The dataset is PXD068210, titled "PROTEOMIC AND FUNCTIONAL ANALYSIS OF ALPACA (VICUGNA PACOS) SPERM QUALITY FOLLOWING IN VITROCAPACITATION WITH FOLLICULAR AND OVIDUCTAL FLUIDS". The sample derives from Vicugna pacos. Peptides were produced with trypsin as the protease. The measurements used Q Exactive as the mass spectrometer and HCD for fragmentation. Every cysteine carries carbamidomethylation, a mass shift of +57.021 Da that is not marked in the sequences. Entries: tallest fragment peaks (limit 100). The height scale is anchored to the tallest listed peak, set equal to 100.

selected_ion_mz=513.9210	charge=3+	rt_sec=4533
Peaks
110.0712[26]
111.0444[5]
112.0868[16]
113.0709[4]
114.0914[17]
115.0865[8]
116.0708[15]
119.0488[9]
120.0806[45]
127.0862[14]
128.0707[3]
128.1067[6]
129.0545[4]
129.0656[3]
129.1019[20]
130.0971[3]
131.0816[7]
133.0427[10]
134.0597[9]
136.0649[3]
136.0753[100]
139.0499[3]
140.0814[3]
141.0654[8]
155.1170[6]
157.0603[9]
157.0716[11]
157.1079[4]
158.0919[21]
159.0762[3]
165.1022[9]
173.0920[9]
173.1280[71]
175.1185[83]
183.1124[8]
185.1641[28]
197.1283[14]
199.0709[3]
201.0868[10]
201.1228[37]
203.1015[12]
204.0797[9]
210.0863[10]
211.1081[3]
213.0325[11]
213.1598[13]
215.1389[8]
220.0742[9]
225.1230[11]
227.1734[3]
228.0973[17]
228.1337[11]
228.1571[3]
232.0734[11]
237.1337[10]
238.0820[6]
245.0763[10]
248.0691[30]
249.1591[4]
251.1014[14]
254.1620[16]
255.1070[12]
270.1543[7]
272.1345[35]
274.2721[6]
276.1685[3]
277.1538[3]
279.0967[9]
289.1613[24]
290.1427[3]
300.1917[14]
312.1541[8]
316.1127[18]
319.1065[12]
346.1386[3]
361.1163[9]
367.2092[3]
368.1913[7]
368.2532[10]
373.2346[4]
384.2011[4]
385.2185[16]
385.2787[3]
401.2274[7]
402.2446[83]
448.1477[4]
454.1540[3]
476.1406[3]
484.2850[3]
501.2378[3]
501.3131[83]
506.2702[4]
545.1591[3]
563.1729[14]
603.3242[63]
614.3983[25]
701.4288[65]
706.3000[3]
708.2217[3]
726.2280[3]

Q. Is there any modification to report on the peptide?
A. No modification to report.

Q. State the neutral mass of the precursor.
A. The neutral mass is 1538.741 Da, from (m/z − 1.00728) × 3.

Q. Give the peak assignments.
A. 175.1185: y1, 289.1613: y2, 402.2446: y3, 501.3131: y4, 614.3983: y5, 701.4288: y6, 248.0691: b2, 319.1065: b3, 448.1477: b4, 563.1729: b5, 157.1079: y1-H2O, 158.0919: y1-NH3, 272.1345: y2-NH3, 385.2185: y3-NH3, 484.2850: y4-NH3, 545.1591: b5-H2O, 708.2217: b6-H2O, 220.0742: a2, 173.0920: int AE-CO, 173.1280: int LS-CO, 183.1124: int LS-H2O, 185.1641: int LV-CO, 201.0868: int AE, 201.1228: int LS, 204.0797: int CA-CO, 213.1598: int LV, 228.1337: int LN, 232.0734: int CA, 245.0763: int ED, 249.1591: int YL-CO, 251.1014: int DY-CO, 277.1538: int YL, 279.0967: int DY, 300.1917: int SLV, 316.1127: int AED, 361.1163: int CAE, 476.1406: int CAED, 112.0868: immonium R-NH3, 133.0427: immonium C(cam), 136.0753: immonium Y

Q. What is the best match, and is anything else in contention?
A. SCAEDYLSLVLNR
Probability correct: 99%

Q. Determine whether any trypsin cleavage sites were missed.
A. The peptide contains none.

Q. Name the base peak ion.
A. m/z 136.0753 is due to immonium Y, that is, the immonium ion of tyrosine.